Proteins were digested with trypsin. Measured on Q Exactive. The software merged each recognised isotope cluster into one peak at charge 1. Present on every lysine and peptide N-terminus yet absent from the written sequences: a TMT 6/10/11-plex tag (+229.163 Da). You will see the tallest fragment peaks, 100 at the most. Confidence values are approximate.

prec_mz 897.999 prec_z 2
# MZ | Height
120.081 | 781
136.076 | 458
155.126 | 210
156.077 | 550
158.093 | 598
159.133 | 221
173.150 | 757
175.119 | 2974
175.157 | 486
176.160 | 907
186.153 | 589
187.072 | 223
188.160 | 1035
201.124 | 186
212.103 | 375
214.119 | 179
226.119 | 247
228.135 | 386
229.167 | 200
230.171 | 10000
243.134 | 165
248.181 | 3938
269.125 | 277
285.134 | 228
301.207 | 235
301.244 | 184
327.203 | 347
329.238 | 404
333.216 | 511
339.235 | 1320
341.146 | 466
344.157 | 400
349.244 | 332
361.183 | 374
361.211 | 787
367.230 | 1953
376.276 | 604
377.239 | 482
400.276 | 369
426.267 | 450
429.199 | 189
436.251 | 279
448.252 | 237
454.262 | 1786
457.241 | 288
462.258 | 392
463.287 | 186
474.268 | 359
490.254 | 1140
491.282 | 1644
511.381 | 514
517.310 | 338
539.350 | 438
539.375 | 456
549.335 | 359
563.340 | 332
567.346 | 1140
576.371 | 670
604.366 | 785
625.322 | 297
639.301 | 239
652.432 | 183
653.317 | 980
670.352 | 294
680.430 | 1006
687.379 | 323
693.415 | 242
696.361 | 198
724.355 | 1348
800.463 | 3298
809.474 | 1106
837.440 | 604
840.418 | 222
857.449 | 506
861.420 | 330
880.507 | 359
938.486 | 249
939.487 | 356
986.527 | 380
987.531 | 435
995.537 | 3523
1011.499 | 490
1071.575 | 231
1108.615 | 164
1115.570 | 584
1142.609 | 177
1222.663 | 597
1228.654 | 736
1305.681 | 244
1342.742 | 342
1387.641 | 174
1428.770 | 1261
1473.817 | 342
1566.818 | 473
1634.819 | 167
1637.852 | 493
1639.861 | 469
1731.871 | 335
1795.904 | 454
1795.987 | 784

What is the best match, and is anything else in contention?
1. HSLLEADINVLGER [confident]

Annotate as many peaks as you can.
y1-17 = 158.093, y1 = 175.119, tag ion = 230.171, int(INV) = 327.203, a1 = 339.235, y3-17 = 344.157, y3 = 361.183, b1 = 367.230, a2 = 426.267, int(LEAD) = 429.199, b2-18 = 436.251, b2 = 454.262, y4-17 = 457.241, y4 = 474.268, a3 = 539.350, b3-18 = 549.335, b3 = 567.346, a4 = 652.432, y6-17 = 670.352, b4 = 680.430, y6 = 687.379, y7 = 800.463, b5 = 809.474, b6 = 880.507, y9 = 986.527, y9 M+1 = 987.531, b7 = 995.537, b8 = 1108.615, y10 = 1115.570, b9 = 1222.663, y11 = 1228.654, y13 = 1428.770, b12-18 = 1473.817